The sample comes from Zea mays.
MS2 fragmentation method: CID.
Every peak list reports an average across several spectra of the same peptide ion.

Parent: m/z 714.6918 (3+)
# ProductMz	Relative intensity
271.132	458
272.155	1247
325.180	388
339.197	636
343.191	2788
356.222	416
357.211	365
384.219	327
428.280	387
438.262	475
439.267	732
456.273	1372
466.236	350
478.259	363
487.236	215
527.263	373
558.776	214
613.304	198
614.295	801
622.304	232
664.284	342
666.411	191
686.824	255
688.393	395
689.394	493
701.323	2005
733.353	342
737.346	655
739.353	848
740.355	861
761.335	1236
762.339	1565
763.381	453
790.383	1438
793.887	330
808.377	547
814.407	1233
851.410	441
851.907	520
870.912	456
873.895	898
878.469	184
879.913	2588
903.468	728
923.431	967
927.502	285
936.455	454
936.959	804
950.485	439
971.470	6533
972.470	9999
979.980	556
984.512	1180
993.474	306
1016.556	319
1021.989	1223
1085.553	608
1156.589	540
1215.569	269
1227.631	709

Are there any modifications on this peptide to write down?
Negative.

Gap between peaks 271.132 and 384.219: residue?
The peaks are 113.087 apart, matching leucine or isoleucine (L/I) with residue mass 113.084.

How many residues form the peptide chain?
20 residues.

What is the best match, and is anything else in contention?
VGNIGDLTEQMGLLSSTNHR (0.99)

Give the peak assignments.
879.91  y_16^2
701.32  y_6
814.41  y_7
1021.99  y_19^2
984.51  y_9
936.96  y_17^2 isotope
614.30  y_5
737.35  y_13^2
851.91  y_15^2 isotope
271.13  b_3
870.91  y_16-H2O^2
936.46  y_17^2
851.41  y_15^2
356.22  a_4
527.26  y_4
793.89  y_14^2
384.22  b_4
993.47  y_18^2
927.50  y_8
1215.57  b_12
686.82  y_12^2
622.30  y_11^2
613.30  y_11-H2O^2